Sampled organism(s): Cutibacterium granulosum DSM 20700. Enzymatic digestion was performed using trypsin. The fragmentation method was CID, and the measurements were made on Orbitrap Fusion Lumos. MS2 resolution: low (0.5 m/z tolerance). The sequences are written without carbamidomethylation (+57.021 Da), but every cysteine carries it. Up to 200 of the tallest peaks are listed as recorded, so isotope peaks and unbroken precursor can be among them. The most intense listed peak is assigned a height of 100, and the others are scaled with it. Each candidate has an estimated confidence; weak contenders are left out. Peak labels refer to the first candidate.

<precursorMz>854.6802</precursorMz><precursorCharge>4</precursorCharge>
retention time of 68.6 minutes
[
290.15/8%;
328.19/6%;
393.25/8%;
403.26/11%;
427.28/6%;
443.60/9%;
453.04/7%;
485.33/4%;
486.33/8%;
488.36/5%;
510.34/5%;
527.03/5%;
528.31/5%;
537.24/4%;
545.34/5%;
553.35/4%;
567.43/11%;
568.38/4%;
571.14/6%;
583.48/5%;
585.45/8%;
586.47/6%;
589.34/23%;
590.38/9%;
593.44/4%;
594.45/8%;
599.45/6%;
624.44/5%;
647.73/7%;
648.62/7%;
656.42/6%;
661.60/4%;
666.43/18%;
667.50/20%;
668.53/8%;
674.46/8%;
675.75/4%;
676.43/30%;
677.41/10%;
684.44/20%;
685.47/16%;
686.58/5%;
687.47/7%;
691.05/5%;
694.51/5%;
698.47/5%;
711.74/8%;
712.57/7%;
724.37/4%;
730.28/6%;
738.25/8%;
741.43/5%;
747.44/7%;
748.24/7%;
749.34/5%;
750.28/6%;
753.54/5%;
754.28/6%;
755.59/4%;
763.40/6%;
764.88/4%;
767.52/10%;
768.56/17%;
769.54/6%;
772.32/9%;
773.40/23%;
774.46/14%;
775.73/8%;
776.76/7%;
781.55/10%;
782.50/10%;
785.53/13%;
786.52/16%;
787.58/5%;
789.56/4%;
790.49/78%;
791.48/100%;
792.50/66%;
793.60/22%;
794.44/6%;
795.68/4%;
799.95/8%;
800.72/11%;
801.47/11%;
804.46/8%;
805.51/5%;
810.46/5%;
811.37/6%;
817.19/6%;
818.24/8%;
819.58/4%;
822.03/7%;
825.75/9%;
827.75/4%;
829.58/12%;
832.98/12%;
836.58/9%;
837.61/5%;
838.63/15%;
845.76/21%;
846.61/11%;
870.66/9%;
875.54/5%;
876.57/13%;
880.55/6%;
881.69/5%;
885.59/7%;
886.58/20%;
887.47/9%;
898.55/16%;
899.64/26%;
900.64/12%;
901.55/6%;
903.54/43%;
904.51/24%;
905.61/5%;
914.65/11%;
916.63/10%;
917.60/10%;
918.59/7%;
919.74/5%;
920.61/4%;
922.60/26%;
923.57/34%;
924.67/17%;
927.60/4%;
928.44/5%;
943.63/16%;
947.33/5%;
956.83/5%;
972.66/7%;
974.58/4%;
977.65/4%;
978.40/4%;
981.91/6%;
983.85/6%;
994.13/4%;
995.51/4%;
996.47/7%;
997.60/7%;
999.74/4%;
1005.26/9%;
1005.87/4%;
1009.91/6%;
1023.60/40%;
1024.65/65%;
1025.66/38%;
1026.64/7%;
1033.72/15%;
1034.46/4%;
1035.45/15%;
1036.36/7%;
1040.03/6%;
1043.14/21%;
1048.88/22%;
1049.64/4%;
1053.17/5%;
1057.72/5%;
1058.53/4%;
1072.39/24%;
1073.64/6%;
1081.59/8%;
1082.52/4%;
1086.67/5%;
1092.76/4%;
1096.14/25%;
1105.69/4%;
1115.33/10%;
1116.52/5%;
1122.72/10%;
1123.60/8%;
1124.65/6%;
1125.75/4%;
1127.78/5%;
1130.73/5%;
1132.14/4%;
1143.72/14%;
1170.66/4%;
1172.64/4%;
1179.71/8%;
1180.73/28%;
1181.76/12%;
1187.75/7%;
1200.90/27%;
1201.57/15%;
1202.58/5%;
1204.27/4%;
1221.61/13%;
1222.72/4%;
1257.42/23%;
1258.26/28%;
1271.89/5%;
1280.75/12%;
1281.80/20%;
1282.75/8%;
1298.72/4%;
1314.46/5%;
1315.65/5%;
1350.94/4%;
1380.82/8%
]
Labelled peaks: y2 (290.15); y3 (403.26); y4 (589.34); y5 (676.43); y6 (790.49); y7 (903.54); y9 (1073.64); y10 (1130.73); y11 (1187.75); b15++ (825.75); b20++ (1115.33); b21++ (1143.72); b23++ (1200.90); b24++ (1257.42); y6-NH3 (773.40); b19-H2O++ (1024.65); a10 (1023.60); b19++ or b10-H2O (1033.72); y4 M+1 (590.38); y5 M+1 (677.41); y6-NH3 M+1 (774.46); y7 M+1 (904.51)
ID: LKPHSTTTNAGWQQVGMEVYGGGLLNSWLDR
ID confidence: very strong
Mods: none
Backbone bonds with an ion: 11 of 30
Neutral mass: 3414.692 Da
Order not shown by the fragments: L1-V15, G16-Y20, D30-R31